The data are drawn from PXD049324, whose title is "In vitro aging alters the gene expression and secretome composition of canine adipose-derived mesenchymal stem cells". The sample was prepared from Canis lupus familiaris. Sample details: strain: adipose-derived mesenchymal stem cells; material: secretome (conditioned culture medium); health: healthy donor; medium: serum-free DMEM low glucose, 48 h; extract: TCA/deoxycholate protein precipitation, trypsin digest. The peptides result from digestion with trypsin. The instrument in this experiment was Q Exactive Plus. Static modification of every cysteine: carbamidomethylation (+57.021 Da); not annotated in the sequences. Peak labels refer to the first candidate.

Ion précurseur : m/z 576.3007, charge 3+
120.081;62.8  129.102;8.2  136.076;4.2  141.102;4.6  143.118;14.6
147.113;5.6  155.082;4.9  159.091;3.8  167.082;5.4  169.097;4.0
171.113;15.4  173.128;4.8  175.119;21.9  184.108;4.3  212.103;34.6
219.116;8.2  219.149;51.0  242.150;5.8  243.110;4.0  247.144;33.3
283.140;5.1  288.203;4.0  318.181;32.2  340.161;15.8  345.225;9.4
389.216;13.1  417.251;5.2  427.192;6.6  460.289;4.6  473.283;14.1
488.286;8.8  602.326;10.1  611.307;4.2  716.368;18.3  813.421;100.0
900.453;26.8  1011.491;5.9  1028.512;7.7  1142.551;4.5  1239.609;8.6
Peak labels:
- 175.119: y1 +R
- 288.203: y2 +L
- 345.225: y3 +G
- 473.283: y4 +Q
- 602.326: y5 +E
- 716.368: y6 +N
- 813.421: y7 +P
- 900.453: y8 +S
- 1028.512: y9 +Q
- 1142.551: y10 +N
- 1239.609: y11 +P
- 247.144: b2 +VF
- 318.181: b3 +A
- 417.251: b4 +V
- 488.286: b5 +A
- 1011.491: y9-NH3
- 611.307: y11-H2O²⁺
- 219.149: a2
- 460.289: a5
- 141.102: int(AP-CO)
- 143.118: int(AV-CO)
- 169.097: int(AP)
- 171.113: int(AV)
- 184.108: int(PN-CO)
- 212.103: int(PN)
- 242.150: int(AVA)
- 243.110: int(NQ)
- 283.140: int(APN)
- 340.161: int(PNQ)
- 389.216: int(FAVA)
- 427.192: int(PNQS)
- 120.081: imm. F
Candidate: VFAVAPNQSPNEQGLR
Conf.: 99%
Other contenders: none found
Modified residues: none
Formula: C75H119N23O24
Theoretical neutral mass: 1725.8798 Da
Error: +0.3 ppm
Cleavages seen: 14 of 15
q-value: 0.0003
Neutral mass: 1725.880 Da
Residues whose order the peaks leave open: V1-F2